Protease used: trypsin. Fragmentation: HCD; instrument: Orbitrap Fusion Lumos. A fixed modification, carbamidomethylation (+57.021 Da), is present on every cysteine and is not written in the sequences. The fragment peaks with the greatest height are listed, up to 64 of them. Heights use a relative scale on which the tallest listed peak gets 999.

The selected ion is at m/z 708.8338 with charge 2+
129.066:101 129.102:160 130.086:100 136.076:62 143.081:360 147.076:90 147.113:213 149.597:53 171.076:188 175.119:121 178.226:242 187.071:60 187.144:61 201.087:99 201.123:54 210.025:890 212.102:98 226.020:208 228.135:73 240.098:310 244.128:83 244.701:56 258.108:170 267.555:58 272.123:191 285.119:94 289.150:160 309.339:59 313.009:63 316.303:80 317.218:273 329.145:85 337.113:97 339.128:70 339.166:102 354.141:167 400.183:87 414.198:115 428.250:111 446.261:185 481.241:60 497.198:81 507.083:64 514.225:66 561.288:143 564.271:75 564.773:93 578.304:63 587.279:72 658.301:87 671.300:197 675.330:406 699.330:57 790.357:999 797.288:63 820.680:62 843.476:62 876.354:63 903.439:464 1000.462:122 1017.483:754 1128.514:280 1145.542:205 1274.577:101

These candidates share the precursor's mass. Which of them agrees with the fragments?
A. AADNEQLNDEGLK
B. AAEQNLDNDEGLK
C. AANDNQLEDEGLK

B fits best.

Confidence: very high, 99%
Peak identities: 129.102 y1-18, 130.086 y1-17, 143.081 b2, 147.113 y1, 187.071 int(EG), 201.087 int(AE), 228.135 int(NL), 240.098 int(EQ-18), 244.128 a3, 258.108 int(EQ), 272.123 b3, 317.218 y3, 329.145 int(AEQ), 400.183 b4, 428.250 y4-18, 446.261 y4, 497.198 b5-17, 514.225 b5, 561.288 y5, 564.271 y10-18^2+, 564.773 y10-18^2+ M+1, 658.301 y6-17, 675.330 y6, 790.357 y7, 903.439 y8, 1000.462 y9-17, 1017.483 y9, 1128.514 y10-17, 1145.542 y10, 1274.577 y11